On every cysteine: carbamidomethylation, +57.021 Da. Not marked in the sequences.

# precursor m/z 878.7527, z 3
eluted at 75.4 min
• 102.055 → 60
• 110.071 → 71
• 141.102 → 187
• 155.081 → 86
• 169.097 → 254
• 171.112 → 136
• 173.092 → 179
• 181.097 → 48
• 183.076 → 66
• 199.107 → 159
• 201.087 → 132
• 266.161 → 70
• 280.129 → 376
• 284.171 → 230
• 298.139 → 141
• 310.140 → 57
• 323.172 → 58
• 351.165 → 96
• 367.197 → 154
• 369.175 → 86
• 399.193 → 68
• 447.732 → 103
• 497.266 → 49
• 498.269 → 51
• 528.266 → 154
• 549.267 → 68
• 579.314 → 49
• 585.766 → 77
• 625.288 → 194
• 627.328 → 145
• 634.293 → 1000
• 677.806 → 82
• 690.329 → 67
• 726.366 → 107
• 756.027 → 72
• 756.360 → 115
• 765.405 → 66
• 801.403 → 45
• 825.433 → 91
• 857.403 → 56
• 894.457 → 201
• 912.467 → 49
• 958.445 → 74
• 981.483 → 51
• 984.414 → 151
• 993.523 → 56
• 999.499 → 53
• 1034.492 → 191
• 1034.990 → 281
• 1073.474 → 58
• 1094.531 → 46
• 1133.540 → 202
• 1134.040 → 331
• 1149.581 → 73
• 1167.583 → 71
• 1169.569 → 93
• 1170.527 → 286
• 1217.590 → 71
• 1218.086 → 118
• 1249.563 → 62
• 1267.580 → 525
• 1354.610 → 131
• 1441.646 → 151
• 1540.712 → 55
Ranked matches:
1. EAPAPTPTSLEVSSPPDTTEEVDHK | confident
Molecular formula: C112H176N28O45
Source protein: Na(+)/H(+) exchange regulatory cofactor NHE-RF3 (PDZK1, Q5T2W1)
Protein positions: 351-375
Taxon: Homo sapiens
Order not fixed by the main ion series: E1-A2, P5-T6, P7-E11, H24-K25
Peak labels:
102.055  a1+
110.071  immonium H
141.102  internal AP-CO
169.097  internal AP
171.112  internal PT-CO
173.092  a2+
181.097  internal PT-H2O
183.076  b2-H2O+
199.107  internal PT
201.087  b2+
266.161  y2-H2O+
280.129  b3-H2O+
284.171  y2+
298.139  b3+
310.140  internal PPD
351.165  b4-H2O+
367.197  internal PAPT
369.175  b4+
399.193  y3+
498.269  y4+
528.266  internal PTSLE
549.267  b6-H2O+
585.766  y10++
625.288  y11-H2O++
634.293  y11++
677.806  y12++
756.360  y6+
857.403  y7+
958.445  y8+
1034.492  y19++
1034.990  y19++ iso1
1073.474  y9+
1094.531  b11+
1133.540  y21++
1134.040  y21++ iso1
1170.527  y10+
1217.590  y23++
1218.086  y23++ iso1
1249.563  y11-H2O+
1267.580  y11+
1354.610  y12+
1441.646  y13+
1540.712  y14+

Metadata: The biological material was derived from Homo sapiens. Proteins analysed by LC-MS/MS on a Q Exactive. Proteolysis: trypsin. The peptide ions were fragmented by HCD.